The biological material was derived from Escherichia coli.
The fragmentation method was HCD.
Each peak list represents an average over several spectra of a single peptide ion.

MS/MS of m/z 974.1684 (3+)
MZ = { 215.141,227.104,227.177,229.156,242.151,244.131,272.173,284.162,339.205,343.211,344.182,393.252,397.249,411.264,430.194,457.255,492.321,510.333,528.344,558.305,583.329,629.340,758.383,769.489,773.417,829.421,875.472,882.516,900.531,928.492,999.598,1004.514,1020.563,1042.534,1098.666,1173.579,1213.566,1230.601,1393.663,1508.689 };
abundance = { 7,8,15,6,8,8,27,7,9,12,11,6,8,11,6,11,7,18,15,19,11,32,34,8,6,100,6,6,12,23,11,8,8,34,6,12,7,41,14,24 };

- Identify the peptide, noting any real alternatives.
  {"IITTVLQMVVNSIDYGMNVAEATNAPR": "99%"}

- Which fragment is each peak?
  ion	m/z
internal IT	215.141
b2+	227.177
internal LQ	242.151
y2+	272.173
y3+	343.211
b4-H2O+	411.264
internal NSID	430.194
y4+	457.255
b5-H2O+	510.333
b5+	528.344
y5+	558.305
y6+	629.340
y7+	758.383
b7+	769.489
y8+	829.421
b8-H2O+	882.516
b8+	900.531
y9+	928.492
b9+	999.598
y10+	1042.534
b10+	1098.666
y11+	1173.579
y12-NH3+	1213.566
y12+	1230.601
y13+	1393.663
y14+	1508.689

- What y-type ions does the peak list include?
  y2, y3, y4, y5, y6, y7, y8, y9, y10, y11, y12, y13 and y14.